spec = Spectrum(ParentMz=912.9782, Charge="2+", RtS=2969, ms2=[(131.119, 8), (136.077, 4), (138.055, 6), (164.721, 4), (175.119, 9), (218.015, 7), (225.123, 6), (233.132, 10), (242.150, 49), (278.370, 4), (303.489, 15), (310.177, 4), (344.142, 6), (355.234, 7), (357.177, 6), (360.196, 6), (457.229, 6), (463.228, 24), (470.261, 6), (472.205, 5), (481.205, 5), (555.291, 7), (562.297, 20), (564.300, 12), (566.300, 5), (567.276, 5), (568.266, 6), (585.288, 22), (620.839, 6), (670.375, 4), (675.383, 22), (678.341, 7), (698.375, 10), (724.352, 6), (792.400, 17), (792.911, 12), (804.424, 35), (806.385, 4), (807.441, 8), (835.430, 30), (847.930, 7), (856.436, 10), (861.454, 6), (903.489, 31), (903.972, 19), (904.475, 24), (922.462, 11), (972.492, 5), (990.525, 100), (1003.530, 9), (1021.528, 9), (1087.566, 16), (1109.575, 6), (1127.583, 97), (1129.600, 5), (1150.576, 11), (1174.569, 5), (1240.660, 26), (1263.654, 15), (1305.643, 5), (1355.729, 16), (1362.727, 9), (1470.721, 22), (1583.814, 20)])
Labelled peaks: y1 +R = 175.12; y5 = 463.23; y6 +V = 562.30; y7 +I = 675.38; y8 +E = 804.42; y9 +V = 903.49; y10 +S = 990.53; y11 +H = 1127.58; y11^2 = 564.30; y12 +I = 1240.66; y12^2 = 620.84; y13^2 +D = 678.34; y14 +D = 1470.72; y15 +L = 1583.81; y15^2 = 792.40; y16^2 +Q = 856.44; b2 +LQ = 242.15; b3 +L = 355.23; b4 +D = 470.26; b5 +D = 585.29; b6 +I = 698.38; b7 +H = 835.43; b8 +S = 922.46; b9 +V = 1021.53; b10 +E = 1150.58; b11 +I = 1263.65; b12 +V = 1362.73; y11-H2O = 1109.58; y11-H2O^2 = 555.29; y16-NH3^2 = 847.93; b2-NH3 = 225.12; b5-H2O = 567.28; b5-NH3 = 568.27; b9-H2O = 1003.53; a6 = 670.38; a7 = 807.44; parent-H2O^2 = 903.97; parent-NH3^2 = 904.48; QLD internal = 357.18; LDDI internal = 457.23; QLDD internal = 472.21; DDIH internal = 481.21
Sequence: LQLDDIHSVEIVGGSSR
Confidence in the match: 0.99
Also possible: none found
Modified residues: none
Molecular formula: C77H129N23O28
Calculated mass: 1823.9377 Da
Precursor error: +2.2 ppm
Explained intensity: 83%
Cleavages seen: 13 of 16
Precursor neutral mass: 1823.942 Da
Residues whose order the peaks leave open: G13-S16

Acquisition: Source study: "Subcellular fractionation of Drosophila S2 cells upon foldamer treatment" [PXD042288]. organism=Drosophila melanogaster. Cells were separated with a subcellular protein fractionation kit with an adapted MNase step, then digested by iST with SP3. Peptides were run on nanoLC C18 with a 50-min gradient and DDA on a Q Exactive HF or Orbitrap Exploris 480. Sample details: material: cultured cells; medium: Schneider's Drosophila medium; time: 48 h. Protein cleavage by trypsin. Instrument: Q Exactive HF, HCD.